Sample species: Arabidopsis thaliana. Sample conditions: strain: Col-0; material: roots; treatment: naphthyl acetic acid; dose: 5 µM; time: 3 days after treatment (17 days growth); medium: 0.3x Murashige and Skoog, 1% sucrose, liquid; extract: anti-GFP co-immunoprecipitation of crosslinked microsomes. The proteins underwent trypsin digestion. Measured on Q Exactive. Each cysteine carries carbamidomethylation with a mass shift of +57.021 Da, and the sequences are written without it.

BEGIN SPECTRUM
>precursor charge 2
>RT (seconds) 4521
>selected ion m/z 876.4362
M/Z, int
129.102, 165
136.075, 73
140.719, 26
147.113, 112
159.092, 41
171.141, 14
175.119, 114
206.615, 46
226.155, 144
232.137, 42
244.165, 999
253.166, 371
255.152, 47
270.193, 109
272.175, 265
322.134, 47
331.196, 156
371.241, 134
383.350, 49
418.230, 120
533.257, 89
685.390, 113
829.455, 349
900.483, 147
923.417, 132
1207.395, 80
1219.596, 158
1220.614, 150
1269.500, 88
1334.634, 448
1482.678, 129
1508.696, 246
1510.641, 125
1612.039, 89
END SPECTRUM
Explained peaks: 147.113 y1, 244.165 y2, 331.196 y3, 418.230 y4, 533.257 y5, 923.417 y9, 1482.678 y14, 270.193 b2, 829.455 b7, 900.483 b8, 1219.596 b11, 1334.634 b12, 1508.696 b14, 129.102 y1-H2O, 226.155 y2-H2O, 253.166 b2-NH3
Best match: IRPSLFDAFGDDSSPK
Confidence: 99%
Close rivals: -
Modified residues: none | Calculated mass: 1750.8526 Da | Backbone bonds with an ion: 8 of 15 | Measured neutral mass: 1750.858 Da | Order not fixed by the main ion series: I1-R2, P3-D7, F9-D11